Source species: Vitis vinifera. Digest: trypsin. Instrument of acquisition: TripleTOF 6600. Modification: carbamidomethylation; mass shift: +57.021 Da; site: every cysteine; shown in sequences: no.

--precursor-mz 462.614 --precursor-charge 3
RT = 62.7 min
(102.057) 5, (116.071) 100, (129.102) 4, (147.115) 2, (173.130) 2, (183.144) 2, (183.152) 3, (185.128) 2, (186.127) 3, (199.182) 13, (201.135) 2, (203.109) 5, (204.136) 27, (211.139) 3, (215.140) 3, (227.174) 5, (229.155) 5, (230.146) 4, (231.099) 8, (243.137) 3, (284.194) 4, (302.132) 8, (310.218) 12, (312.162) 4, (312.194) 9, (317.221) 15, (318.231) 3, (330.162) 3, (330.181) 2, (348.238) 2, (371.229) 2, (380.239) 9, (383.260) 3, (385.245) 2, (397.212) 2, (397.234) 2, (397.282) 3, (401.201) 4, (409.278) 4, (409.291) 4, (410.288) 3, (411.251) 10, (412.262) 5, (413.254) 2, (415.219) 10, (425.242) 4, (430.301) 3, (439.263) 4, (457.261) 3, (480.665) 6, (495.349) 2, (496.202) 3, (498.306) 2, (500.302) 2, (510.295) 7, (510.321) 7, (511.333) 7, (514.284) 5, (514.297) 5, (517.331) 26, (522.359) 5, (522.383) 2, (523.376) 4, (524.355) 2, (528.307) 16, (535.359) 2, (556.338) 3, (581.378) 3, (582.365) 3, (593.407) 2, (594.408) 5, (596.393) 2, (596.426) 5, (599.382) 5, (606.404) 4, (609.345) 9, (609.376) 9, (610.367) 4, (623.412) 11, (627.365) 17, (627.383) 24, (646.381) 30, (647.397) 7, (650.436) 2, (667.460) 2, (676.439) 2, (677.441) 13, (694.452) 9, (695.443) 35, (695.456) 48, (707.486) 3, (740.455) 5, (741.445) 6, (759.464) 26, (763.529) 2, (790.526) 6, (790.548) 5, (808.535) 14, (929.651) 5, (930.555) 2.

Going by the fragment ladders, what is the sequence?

The 3+ precursor at m/z 462.614 corresponds to a neutral mass of 1384.820 Da.

y ions: C-terminus first, starting mass water plus a proton (19.018):
y1 147.115: +128.097 = K
y2 204.136: +57.021 = G
y3 317.221: +113.085 = L/I
y4 430.301: +113.080 = L/I
y5 517.331: +87.030 = S
y6 646.381: +129.050 = E
y7 759.464: +113.083 = L/I
Beyond the last y ion, up to the whole peptide (MH+): 626.36 = residues left unassigned

b series read N-terminus first; origin at a proton (1.007):
b2 227.174: +226.167 = perhaps L/I + L/I
b4 457.261: +230.087 = a gap that fits E + T (order open)
b5 528.307: +71.046 = A
b6 627.365: +99.058 = V
b7 740.455: +113.090 = L/I

From these steps alone: [gap 226.167][gap 230.087]AVLESLLGK. L is written for L/I.

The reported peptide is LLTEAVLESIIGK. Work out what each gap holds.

226.167 Da is LL, whose residues add up to 226.168.
230.087 Da is TE, whose residues add up to 230.090.
The whole peptide comes to 1384.818 Da, against 1384.820 measured.

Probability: 99%
Assignments:
- 147.115: y1
- 204.136: y2
- 317.221: y3
- 430.301: y4
- 517.331: y5
- 646.381: y6
- 759.464: y7
- 380.239: y7 2+
- 227.174: b2
- 457.261: b4
- 528.307: b5
- 627.365: b6
- 740.455: b7
- 129.102: y1-H2O
- 186.127: y2-H2O
- 500.302: y5-NH3
- 741.445: y7-H2O
- 371.229: y7-H2O 2+
- 310.218: b3-H2O
- 439.263: b4-H2O
- 510.295: b5-H2O
- 609.376: b6-H2O
- 199.182: a2
- 599.382: a6
- 284.194: int(AVL)
- 302.132: int(TEA)
- 330.162: int(LES)
- 401.201: int(TEAV)
- 415.219: int(LTEA)
- 102.057: imm. E